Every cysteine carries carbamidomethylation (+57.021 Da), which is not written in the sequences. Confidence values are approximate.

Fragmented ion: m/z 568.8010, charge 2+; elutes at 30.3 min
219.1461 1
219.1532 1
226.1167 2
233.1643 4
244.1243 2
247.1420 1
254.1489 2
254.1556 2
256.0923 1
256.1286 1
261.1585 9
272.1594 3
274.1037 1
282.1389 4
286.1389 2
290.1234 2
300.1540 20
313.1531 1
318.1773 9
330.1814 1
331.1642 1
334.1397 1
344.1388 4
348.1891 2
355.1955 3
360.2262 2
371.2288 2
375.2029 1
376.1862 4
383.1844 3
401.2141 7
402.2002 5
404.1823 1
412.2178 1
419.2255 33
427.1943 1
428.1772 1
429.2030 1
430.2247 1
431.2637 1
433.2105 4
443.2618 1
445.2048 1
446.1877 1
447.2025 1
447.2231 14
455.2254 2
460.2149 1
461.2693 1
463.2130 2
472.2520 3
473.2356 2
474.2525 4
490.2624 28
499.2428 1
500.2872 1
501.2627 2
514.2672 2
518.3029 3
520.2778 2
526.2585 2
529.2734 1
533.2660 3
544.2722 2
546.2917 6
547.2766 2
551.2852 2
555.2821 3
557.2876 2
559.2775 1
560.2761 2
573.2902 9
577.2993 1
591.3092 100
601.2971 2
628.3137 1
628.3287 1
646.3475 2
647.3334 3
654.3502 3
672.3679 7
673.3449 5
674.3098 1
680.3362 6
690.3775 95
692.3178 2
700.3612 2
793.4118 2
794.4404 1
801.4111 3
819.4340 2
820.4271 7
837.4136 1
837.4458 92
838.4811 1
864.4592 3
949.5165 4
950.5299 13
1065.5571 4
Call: ADIFVTATGNK
Certainty: 0.99
PTMs: none
Formula: C50H81N13O17
Cleavages seen: 9 of 10
From protein: Adenosylhomocysteinase (ahcY, Q9ABH0)
Location: 302-312
Taxon: Caulobacter vibrioides
Measured neutral mass: 1135.587 Da
Explained peaks: 261.1585 -> y2, 318.1773 -> y3, 419.2255 -> y4, 490.2624 -> y5, 591.3092 -> y6, 690.3775 -> y7, 837.4458 -> y8, 950.5299 -> y9, 1065.5571 -> y10, 300.1540 -> b3, 447.2231 -> b4, 546.2917 -> b5, 647.3334 -> b6, 401.2141 -> y4-H2O, 402.2002 -> y4-NH3, 472.2520 -> y5-H2O, 473.2356 -> y5-NH3, 672.3679 -> y7-H2O, 673.3449 -> y7-NH3, 820.4271 -> y8-NH3, 700.3612 -> b7-H2O, 801.4111 -> b8-H2O, 272.1594 -> a3, 247.1420 -> int FV, 330.1814 -> int FVT-H2O, 348.1891 -> int FVT, 360.2262 -> int IFV, 376.1862 -> int DIF
Probably co-isolated: DSAALFAASER [z=2] - 274.1037 -> b3, 533.2660 -> y5, 680.3362 -> y6, 864.4592 -> y8

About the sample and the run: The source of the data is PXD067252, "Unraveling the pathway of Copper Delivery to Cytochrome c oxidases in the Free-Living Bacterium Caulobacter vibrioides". Taxonomy: Caulobacter vibrioides NA1000. Experimental condition: strain: NA1000; material: whole cells. The proteins had been digested by trypsin. What were the spectra measured on? timsTOF Pro.